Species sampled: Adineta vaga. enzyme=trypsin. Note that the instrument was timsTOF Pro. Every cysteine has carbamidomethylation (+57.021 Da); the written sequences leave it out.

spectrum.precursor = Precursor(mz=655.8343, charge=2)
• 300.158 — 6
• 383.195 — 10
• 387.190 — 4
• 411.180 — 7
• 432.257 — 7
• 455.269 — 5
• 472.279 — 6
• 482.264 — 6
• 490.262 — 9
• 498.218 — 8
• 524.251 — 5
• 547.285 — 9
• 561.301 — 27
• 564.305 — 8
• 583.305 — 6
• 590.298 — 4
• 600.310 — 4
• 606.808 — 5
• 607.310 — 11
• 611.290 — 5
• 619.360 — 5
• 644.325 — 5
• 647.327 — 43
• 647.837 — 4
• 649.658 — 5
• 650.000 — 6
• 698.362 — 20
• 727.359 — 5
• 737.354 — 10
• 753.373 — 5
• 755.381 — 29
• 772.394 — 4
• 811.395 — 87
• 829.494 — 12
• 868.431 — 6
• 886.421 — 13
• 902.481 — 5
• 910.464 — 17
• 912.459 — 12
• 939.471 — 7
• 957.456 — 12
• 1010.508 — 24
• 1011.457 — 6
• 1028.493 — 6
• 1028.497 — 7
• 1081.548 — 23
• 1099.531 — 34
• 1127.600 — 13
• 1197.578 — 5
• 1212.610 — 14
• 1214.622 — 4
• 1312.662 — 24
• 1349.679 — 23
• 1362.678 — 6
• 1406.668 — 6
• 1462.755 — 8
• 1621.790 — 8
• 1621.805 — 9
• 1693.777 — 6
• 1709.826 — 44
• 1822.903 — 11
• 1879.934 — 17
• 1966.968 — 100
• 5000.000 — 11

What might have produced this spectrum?
IDATVYTDVASR, probability 99%

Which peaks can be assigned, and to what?
432.257 = y4, 547.285 = y5 +D, 811.395 = y7 +YT, 910.464 = y8 +V, 1197.578 = y11 +DAT, 300.158 = b3 +IDA, 383.195 = b4-H2O, 482.264 = b5-H2O, 647.327 = precursor-NH3++, 387.190 = int. DATV
Likely interfering peptide: SGLSCLHIAAAMGHADTVR (3+, m/z 656.33): 490.262 = y4, 561.301 = y5, 698.362 = y6, 755.381 = y7, 868.431 = b8, 886.421 = y8, 939.471 = b9, 957.456 = y9, 1010.508 = b10, 1028.497 = y10, 1081.548 = b11, 1099.531 = y11, 1212.610 = y12, 1349.679 = y13, 1406.668 = b14, 1462.755 = y14, 1693.777 = b17, 1709.826 = y16, 1822.903 = y17, 1879.934 = y18